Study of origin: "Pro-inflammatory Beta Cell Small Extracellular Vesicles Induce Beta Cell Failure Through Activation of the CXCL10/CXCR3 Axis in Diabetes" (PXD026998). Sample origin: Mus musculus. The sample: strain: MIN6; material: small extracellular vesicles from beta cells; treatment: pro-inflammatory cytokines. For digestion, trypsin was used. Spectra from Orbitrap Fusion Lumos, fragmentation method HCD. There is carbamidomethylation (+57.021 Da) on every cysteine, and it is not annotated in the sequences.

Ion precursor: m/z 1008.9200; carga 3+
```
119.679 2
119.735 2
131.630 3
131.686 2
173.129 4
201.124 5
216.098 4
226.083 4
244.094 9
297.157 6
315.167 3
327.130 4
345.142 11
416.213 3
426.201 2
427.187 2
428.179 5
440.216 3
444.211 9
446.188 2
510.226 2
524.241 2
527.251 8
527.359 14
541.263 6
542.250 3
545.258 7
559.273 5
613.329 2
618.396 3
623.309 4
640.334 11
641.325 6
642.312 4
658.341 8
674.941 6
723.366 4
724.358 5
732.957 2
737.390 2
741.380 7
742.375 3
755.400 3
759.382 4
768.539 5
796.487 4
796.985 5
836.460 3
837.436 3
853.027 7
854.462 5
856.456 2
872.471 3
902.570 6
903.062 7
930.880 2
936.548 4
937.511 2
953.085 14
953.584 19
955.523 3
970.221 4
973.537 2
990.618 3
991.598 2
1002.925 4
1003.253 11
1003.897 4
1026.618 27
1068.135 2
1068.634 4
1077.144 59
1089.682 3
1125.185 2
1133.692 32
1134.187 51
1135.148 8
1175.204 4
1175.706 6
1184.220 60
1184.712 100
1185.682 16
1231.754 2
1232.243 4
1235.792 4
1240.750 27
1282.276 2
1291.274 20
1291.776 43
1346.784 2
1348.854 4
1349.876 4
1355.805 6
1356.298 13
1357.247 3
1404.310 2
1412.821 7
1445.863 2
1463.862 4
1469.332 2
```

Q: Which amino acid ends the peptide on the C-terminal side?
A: Residue: lysine (K).

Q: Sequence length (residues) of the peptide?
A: The peptide has 27 residues.

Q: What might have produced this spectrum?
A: VTNETLTLTFTVLQDIPVRDLKPAIVK (prob. 99%)

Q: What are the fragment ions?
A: {"527.36": "y_5", "768.54": "y_7", "1235.79": "y_11", "618.40": "y_11^2", "674.94": "y_12^2", "796.49": "y_14^2", "853.03": "y_15^2", "902.57": "y_16^2", "953.09": "y_17^2", "1026.62": "y_18^2", "1077.14": "y_19^2", "1133.69": "y_20^2", "1184.22": "y_21^2", "1240.75": "y_22^2", "1291.27": "y_23^2", "1355.81": "y_24^2", "1412.82": "y_25^2", "201.12": "b_2", "315.17": "b_3", "444.21": "b_4", "545.26": "b_5", "658.34": "b_6", "759.38": "b_7", "872.47": "b_8", "973.54": "b_9", "1068.14": "y_19-18^2", "1068.63": "y_19-17^2", "1125.19": "y_20-17^2", "1175.20": "y_21-18^2", "1175.71": "y_21-17^2", "1231.75": "y_22-18^2", "1232.24": "y_22-17^2", "1282.28": "y_23-18^2", "1346.78": "y_24-18^2", "1404.31": "y_25-17^2", "297.16": "b_3-18", "426.20": "b_4-18", "427.19": "b_4-17", "527.25": "b_5-18", "640.33": "b_6-18", "641.33": "b_6-17", "741.38": "b_7-18", "742.38": "b_7-17", "854.46": "b_8-18", "955.52": "b_9-18", "173.13": "a_2", "416.21": "a_4", "1002.93": "precursor-18^3", "1003.25": "precursor-17^3", "216.10": "internal TN", "226.08": "internal NE-18", "244.09": "internal NE", "327.13": "internal TNE-18", "345.14": "internal TNE", "446.19": "internal TNET", "796.99": "y_14^2 iso1", "953.58": "y_17^2 iso1", "1134.19": "y_20^2 iso1", "1184.71": "y_21^2 iso1", "1291.78": "y_23^2 iso1", "1356.30": "y_24^2 iso1"}

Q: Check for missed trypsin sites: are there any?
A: Total missed: 1 (after R19).